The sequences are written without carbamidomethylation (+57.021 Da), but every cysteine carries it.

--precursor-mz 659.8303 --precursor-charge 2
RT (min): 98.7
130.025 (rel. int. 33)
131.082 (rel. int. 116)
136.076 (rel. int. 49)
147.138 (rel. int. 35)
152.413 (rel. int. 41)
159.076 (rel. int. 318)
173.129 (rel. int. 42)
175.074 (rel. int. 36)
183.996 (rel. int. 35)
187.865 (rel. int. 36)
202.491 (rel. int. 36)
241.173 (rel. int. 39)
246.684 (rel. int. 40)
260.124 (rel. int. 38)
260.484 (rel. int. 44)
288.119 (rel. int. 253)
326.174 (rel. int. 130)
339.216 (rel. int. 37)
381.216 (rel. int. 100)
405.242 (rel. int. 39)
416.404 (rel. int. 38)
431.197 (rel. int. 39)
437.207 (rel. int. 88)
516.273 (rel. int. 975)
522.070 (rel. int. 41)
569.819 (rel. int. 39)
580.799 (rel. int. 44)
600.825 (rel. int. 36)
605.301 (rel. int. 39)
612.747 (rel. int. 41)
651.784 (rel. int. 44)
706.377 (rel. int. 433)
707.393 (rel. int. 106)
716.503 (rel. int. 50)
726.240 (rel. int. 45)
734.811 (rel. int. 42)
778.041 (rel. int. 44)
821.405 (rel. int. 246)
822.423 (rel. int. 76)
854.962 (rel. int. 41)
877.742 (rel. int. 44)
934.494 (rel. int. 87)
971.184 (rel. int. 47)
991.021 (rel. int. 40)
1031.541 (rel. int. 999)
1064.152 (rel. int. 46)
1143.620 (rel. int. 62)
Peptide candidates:
- SAEPLDPK(succ)SFK, probability 80%
- SAEPLDPKSFK(succ), probability 10%
Localization is not certain.
Protein match: ATP synthase subunit 5, mitochondrial (ATP5, P09457)
Organism: Saccharomyces cerevisiae
Measured neutral mass: 1317.646 Da
Identified fragments, taking the likeliest candidate: 381.216 is y3 | 706.377 is y5 | 821.405 is y6 | 934.494 is y7 | 1031.541 is y8 | 516.273 is y8(2+) | 580.799 is y9(2+) | 159.076 is b2 | 288.119 is b3 | 131.082 is a2 | 260.124 is a3 | 326.174 is internal PK(succ)

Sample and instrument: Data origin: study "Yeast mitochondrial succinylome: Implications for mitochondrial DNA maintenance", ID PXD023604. Biological source: Saccharomyces cerevisiae. Sample conditions: material: mitochondria (mitoplasts); genotype: wild type; extract: anti-succinyllysine enrichment. Digestion protease: trypsin. Setup: LTQ Orbitrap Elite, HCD.